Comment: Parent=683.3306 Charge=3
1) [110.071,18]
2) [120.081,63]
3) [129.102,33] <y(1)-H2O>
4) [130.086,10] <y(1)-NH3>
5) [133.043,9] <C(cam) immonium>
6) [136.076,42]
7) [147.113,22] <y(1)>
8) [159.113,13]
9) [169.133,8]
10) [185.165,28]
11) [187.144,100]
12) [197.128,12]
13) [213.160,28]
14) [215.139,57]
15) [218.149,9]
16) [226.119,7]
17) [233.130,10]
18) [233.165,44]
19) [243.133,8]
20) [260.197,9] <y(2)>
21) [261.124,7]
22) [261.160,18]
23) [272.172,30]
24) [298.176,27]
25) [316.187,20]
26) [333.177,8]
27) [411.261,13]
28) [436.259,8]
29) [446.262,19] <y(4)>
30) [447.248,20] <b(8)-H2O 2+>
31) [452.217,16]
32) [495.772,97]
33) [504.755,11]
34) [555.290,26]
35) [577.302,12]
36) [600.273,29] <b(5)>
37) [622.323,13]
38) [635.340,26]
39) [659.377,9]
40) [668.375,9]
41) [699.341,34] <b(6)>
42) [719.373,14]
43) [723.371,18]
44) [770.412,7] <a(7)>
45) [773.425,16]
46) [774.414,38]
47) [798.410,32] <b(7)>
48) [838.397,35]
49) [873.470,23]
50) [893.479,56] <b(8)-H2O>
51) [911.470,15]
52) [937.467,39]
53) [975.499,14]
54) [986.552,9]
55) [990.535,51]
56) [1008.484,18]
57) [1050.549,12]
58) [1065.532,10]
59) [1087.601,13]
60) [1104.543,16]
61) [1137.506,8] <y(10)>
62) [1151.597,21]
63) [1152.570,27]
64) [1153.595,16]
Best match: DRNVDVVLEDSC[Carbamidomethyl]TVGEIK
Probability: 90%
Close rivals: -
Modifications: carbamidomethylation on C12 | Formula: C84H142N24O33S | Error: -9.4 ppm | Explained intensity: 19% | Bond coverage: 7 of 17 | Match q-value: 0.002 | Protein match: FAS-associated factor 1 (Faf1, P54731) | Protein's organism: Mus musculus | Precursor neutral mass: 2046.970 Da
Another precursor seems to contribute: TLTIVDTGIGM[Oxidation]TK (2+), giving 215.139 = b(2), 316.187 = b(3), 452.217 = y(4), 622.323 = y(6), 723.371 = y(7), 838.397 = y(8), 937.467 = y(9), 1050.549 = y(10), 1151.597 = y(11)

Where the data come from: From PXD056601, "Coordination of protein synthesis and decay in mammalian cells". In terms of species, the sample is from Mus musculus. Protein cleavage by trypsin. Precursors were fragmented using HCD; instrument: Orbitrap Exploris 480.